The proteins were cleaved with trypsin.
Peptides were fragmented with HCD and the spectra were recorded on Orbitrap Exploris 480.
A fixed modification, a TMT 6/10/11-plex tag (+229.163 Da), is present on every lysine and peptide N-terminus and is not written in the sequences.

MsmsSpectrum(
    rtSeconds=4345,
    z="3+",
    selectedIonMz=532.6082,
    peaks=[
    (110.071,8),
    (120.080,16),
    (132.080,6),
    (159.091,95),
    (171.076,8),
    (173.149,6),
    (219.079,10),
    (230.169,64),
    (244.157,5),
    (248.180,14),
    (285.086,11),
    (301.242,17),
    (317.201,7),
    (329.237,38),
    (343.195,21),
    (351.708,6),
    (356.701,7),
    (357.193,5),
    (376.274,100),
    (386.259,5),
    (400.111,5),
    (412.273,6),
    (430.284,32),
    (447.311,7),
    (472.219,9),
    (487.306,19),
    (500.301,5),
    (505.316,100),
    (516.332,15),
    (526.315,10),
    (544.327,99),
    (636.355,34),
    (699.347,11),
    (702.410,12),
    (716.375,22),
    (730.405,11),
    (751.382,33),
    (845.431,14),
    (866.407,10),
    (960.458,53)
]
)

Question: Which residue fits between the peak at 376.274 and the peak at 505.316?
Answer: Peak-to-peak difference 129.042; matches glutamate (E), residue mass 129.043.

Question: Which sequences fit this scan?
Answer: VTNWDDMEK
Estimated probability: 0.99
Alternative assignments: none in contention

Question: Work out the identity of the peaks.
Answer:
mz,ion
159.091,Imm-W
230.169,intact tag
244.157,y2-18^2+
301.242,a1
329.237,b1
376.274,y1
412.273,b2-18
430.284,b2
487.306,y2-18
505.316,y2
516.332,a3
526.315,b3-18
544.327,b3
636.355,y3
702.410,a4
730.405,b4
751.382,y4
845.431,b5
866.407,y5
960.458,b6

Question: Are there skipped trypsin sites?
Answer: No.

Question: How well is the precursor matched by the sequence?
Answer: Expected m/z 532.6095; deviation -2.5 ppm.